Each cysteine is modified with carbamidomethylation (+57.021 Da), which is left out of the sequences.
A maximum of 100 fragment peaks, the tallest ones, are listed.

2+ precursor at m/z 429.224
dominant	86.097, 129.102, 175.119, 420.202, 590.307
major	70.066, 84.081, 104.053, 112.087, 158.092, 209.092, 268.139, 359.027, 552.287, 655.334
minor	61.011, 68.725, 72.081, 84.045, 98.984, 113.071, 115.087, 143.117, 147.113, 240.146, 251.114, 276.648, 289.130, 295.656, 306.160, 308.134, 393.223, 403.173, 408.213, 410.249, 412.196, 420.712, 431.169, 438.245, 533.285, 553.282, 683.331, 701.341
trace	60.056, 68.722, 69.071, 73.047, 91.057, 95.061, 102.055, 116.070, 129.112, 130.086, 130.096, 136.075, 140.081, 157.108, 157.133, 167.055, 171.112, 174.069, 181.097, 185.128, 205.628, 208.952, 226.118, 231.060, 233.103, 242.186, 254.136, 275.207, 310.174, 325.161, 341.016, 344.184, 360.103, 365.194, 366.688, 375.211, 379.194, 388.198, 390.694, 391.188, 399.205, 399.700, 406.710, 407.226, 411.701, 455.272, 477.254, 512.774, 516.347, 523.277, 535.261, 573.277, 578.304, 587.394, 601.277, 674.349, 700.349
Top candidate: [Gln->pyro-Glu]-QRGINMR (0.98)
Formula: C34H60N14O10S; Monoisotopic mass: 856.4338 Da; Intensity explained: 55%; Backbone bonds with an ion: 5 of 6; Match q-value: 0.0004; Observed mass: 856.433 Da
Peak assignments: 84.05 (a1); 86.10 (imm L/I); 104.05 (imm M); 112.09 (imm R-NH3); 129.11 (imm R); 143.12 (GI-CO internal); 157.11 (y1-H2O); 158.09 (y1-NH3); 171.11 (GI internal); 175.12 (y1); 240.15 (a2); 251.11 (b2-NH3); 268.14 (b2); 276.65 (b5^2); 289.13 (y2-NH3); 295.66 (y5^2); 306.16 (y2); 308.13 (b3-NH3); 325.16 (b3); 365.19 (y6-NH3^2); 403.17 (y3-NH3); 410.25 (a4); 420.20 (y3); 420.71 (precursor-NH3^2); 438.25 (b4); 533.29 (y4); 535.26 (b5-NH3); 552.29 (b5); 573.28 (y5-NH3); 590.31 (y5); 655.33 (a6); 683.33 (b6)

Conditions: The study covers Homo sapiens and Mus musculus. Digestion was done with trypsin. Analysis was carried out on Q Exactive.